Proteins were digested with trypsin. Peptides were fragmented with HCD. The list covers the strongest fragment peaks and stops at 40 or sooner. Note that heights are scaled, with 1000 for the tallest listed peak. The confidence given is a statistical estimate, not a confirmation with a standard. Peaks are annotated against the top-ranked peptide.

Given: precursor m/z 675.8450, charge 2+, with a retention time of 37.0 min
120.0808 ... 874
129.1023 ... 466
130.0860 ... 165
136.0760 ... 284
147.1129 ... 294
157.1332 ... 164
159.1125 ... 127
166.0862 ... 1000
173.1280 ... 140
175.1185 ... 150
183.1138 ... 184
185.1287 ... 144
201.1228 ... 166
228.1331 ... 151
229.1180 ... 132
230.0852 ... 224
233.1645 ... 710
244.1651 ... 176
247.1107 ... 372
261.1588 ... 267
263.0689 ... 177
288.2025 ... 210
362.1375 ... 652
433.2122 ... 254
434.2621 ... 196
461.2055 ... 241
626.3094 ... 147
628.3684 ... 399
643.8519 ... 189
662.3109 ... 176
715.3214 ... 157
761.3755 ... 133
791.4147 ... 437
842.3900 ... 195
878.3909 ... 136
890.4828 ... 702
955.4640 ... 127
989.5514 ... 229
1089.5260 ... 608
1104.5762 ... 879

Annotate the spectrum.
y1 +K = 147.11; y4 +STV = 434.26; y7 +DEI = 791.41; y8 +V = 890.48; y9 +V = 989.55; y10 +D = 1104.58; y11 2+ +M[Oxidation] = 626.31; b2 +VM[Oxidation] = 247.11; b3 +D = 362.14; b4 +V = 461.21; y1-H2O = 129.10; y1-NH3 = 130.09; b2-CH4SO = 183.11; a4 = 433.21

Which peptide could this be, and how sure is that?
VM[Oxidation]DVVDEISTVK, probability 0.99